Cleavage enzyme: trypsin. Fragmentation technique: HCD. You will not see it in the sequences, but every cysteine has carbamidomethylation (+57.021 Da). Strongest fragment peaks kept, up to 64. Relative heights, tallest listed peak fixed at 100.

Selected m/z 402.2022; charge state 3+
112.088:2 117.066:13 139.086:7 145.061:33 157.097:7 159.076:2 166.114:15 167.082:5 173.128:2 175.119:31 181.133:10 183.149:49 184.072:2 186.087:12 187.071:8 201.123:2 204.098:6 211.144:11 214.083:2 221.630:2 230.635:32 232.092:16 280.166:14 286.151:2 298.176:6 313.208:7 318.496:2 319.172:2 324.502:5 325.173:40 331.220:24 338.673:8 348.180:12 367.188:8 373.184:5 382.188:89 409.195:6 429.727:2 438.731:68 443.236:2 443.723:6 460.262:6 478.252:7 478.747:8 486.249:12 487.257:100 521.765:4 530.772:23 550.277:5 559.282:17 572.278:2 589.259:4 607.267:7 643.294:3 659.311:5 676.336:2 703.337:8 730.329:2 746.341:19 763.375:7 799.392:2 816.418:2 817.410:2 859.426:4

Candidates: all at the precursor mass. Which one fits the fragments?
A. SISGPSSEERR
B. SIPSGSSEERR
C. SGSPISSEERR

Pick C, SGSPISSEERR.

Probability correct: 99%
Interpreted peaks: y1+ (175.119) | y2+ (331.220) | y2++ (166.114) | y3+ (460.262) | y3++ (230.635) | y5+ (676.336) | y5++ (338.673) | y6+ (763.375) | y6++ (382.188) | y7++ (438.731) | y8++ (487.257) | y8+++ (325.173) | y9++ (530.772) | y10++ (559.282) | b2+ (145.061) | b3+ (232.092) | y2-H2O+ (313.208) | y3-NH3+ (443.236) | y3-H2O++ (221.630) | y4-NH3+ (572.278) | y4-H2O++ (286.151) | y5-NH3+ (659.311) | y6-NH3+ (746.341) | y6-H2O++ (373.184) | y7-NH3+ (859.426) | y7-H2O++ (429.727) | y8-H2O++ (478.252) | y8-NH3++ (478.747) | y9-H2O++ (521.765) | y10-H2O++ (550.277) | b3-H2O+ (214.083) | a2+ (117.066) | a3+ (204.098) | int(IS-CO) (173.128) | int(PI-CO) (183.149) | int(IS) (201.123) | int(PI) (211.144) | int(SPI-H2O) (280.166) | int(SPI) (298.176) | int(PISSEE) (643.294) | imm. R-NH3 (112.088)